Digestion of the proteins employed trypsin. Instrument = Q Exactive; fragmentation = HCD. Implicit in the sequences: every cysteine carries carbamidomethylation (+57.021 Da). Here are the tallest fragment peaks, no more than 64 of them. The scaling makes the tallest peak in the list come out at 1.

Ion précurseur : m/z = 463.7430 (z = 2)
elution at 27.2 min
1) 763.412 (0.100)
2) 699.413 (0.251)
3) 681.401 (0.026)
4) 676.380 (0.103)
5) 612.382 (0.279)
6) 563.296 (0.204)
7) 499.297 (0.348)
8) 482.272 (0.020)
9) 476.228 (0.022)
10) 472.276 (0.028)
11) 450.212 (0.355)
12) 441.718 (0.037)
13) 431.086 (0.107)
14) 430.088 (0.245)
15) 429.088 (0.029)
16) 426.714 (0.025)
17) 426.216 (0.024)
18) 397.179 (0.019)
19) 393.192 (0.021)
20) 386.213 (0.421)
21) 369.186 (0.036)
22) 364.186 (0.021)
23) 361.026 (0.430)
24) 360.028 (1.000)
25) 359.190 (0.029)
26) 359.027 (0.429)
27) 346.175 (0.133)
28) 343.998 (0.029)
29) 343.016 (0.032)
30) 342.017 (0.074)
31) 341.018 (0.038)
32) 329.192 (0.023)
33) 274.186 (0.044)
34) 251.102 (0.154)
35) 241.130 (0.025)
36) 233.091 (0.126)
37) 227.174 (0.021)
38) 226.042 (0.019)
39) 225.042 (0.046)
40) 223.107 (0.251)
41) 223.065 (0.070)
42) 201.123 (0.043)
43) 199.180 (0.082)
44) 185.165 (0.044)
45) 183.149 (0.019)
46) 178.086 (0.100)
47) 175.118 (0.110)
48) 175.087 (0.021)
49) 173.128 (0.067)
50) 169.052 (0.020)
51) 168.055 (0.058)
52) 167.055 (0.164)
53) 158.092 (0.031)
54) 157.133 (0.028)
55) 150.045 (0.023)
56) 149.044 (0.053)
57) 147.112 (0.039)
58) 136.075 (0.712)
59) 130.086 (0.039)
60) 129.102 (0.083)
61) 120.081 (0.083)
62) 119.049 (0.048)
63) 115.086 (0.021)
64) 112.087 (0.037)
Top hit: YSLLGAM[Oxidation]R 99%
PTMs: oxidation on M7
Theoretical neutral mass: 925.4691 Da
Mass error: +2.5 ppm
Intensity explained: 48%
Bonds covered: 6 of 7
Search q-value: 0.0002
Measured neutral mass: 925.471 Da
Residues the ladder does not order: A6-M7
Fragment ions:
1) 763.412 (0.100) (y7)
2) 699.413 (0.251) (y7-CH4SO)
3) 681.401 (0.026) (?)
4) 676.380 (0.103) (y6)
5) 612.382 (0.279) (y6-CH4SO)
6) 563.296 (0.204) (y5)
7) 499.297 (0.348) (y5-CH4SO)
8) 482.272 (0.020) (?)
9) 476.228 (0.022) (?)
10) 472.276 (0.028) (?)
11) 450.212 (0.355) (y4)
12) 441.718 (0.037) (?)
13) 431.086 (0.107) (?)
14) 430.088 (0.245) (?)
15) 429.088 (0.029) (?)
16) 426.714 (0.025) (?)
17) 426.216 (0.024) (?)
18) 397.179 (0.019) (?)
19) 393.192 (0.021) (y3)
20) 386.213 (0.421) (y4-CH4SO)
21) 369.186 (0.036) (?)
22) 364.186 (0.021) (b3)
23) 361.026 (0.430) (?)
24) 360.028 (1.000) (?)
25) 359.190 (0.029) (?)
26) 359.027 (0.429) (?)
27) 346.175 (0.133) (b3-H2O)
28) 343.998 (0.029) (?)
29) 343.016 (0.032) (?)
30) 342.017 (0.074) (?)
31) 341.018 (0.038) (?)
32) 329.192 (0.023) (y3-CH4SO)
33) 274.186 (0.044) (?)
34) 251.102 (0.154) (b2)
35) 241.130 (0.025) (?)
36) 233.091 (0.126) (b2-H2O)
37) 227.174 (0.021) (?)
38) 226.042 (0.019) (?)
39) 225.042 (0.046) (?)
40) 223.107 (0.251) (a2)
41) 223.065 (0.070) (?)
42) 201.123 (0.043) (?)
43) 199.180 (0.082) (?)
44) 185.165 (0.044) (?)
45) 183.149 (0.019) (?)
46) 178.086 (0.100) (?)
47) 175.118 (0.110) (y1)
48) 175.087 (0.021) (?)
49) 173.128 (0.067) (?)
50) 169.052 (0.020) (?)
51) 168.055 (0.058) (?)
52) 167.055 (0.164) (?)
53) 158.092 (0.031) (y1-NH3)
54) 157.133 (0.028) (?)
55) 150.045 (0.023) (?)
56) 149.044 (0.053) (?)
57) 147.112 (0.039) (?)
58) 136.075 (0.712) (Y immonium)
59) 130.086 (0.039) (?)
60) 129.102 (0.083) (?)
61) 120.081 (0.083) (?)
62) 119.049 (0.048) (?)
63) 115.086 (0.021) (?)
64) 112.087 (0.037) (R-NH3 immonium)